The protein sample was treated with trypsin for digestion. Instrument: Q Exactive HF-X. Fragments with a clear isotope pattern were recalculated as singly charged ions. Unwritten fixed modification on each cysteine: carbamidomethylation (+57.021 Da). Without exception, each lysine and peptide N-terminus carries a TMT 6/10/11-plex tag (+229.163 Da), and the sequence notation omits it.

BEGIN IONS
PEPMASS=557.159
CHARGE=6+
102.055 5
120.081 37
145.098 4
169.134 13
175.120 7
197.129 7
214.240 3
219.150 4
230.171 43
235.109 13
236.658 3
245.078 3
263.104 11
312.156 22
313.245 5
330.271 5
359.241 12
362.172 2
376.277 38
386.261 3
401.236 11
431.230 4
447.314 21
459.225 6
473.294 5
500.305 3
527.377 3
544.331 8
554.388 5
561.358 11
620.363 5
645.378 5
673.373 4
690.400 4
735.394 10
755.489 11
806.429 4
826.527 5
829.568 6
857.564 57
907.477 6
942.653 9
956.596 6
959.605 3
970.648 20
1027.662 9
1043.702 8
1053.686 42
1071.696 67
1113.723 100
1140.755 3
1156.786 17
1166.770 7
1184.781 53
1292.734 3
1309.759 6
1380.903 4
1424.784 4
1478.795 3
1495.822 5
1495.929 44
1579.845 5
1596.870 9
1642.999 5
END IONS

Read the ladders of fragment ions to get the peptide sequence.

In neutral form, the 6+ precursor at m/z 557.159 has a mass of 3336.910 Da.

y ions read from the C-terminal end; the starting point is water plus a proton (19.018):
y1 376.277: +357.259 = K(+229.16)
y2 447.314: +71.037 = A
y3 561.358: +114.044 = N
y4 690.400: +129.042 = E
y 1309.759: +619.359 = residues not identified by this step
y 1424.784: +115.025 = D
y 1495.822: +71.038 = A
y 1596.870: +101.048 = T
Delta mass, final y ion to intact peptide (MH+): 1741.05 = residues not identified by this step

b series (read from the N-terminus; start 1.007, a proton):
b2 401.236: +400.229 = a mass that would fit G + N, after taking off the terminal +229.16
b3 500.305: +99.069 = V
b4 857.564: +357.259 = K(+229.16)
b5 970.648: +113.084 = L/I
b6 1071.696: +101.048 = T
b7 1184.781: +113.085 = L/I
b9 1380.903: +196.122 = a mass that would fit P + V
b10 1495.929: +115.026 = D
b11 1642.999: +147.070 = F

The complement of y 1596.870 lies 99.06 from b 1642.999: V

Putting the steps together: <400.229>VKLTL<196.122>DFVTAD<619.359>ENAK. This is not a full sequence. Mass does not tell L from I, so L stands for either.

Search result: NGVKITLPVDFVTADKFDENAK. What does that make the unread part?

The gap of 400.229 is (tmt)-NG, calculated 400.227.
The gap of 196.122 is PV, calculated 196.121.
The gap of 619.359 is K(tmt)FD, calculated 619.353.
Total: 3336.910 Da calculated, 3336.910 Da from the precursor.

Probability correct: 0.99
Annotated peaks: b_6 1071.70, b_4 857.56, b_7 1184.78, b_10 1495.93, cleaved tag 230.17, b_6-H2O 1053.69, y_1 376.28, immonium F 120.08, int(PVD) 312.16, y_2 447.31, b_5 970.65, a_7 1156.79, int(PV-CO) 169.13, int(DF-CO) 235.11, int(DF) 263.10, b_2 401.24, y_3 561.36, int(DKFD) 735.39, y_10 1596.87, a_5 942.65, a_6 1043.70, y_3-NH3 544.33, int(PV) 197.13, b_7-H2O 1166.77, y_7 1309.76, int(PVDF) 459.23, a_4 829.57, y_9 1495.82, int(DKF) 620.36, int(TADK) 645.38, int(DK) 473.29, y_10-NH3 1579.85, immonium E 102.06, b_11 1643.00, y_4 690.40, y_8 1424.78, b_9 1380.90, y_4-NH3 673.37, b_3 500.31, y_9-NH3 1478.80, y_7-NH3 1292.73, int(DE) 245.08, int(VDF) 362.17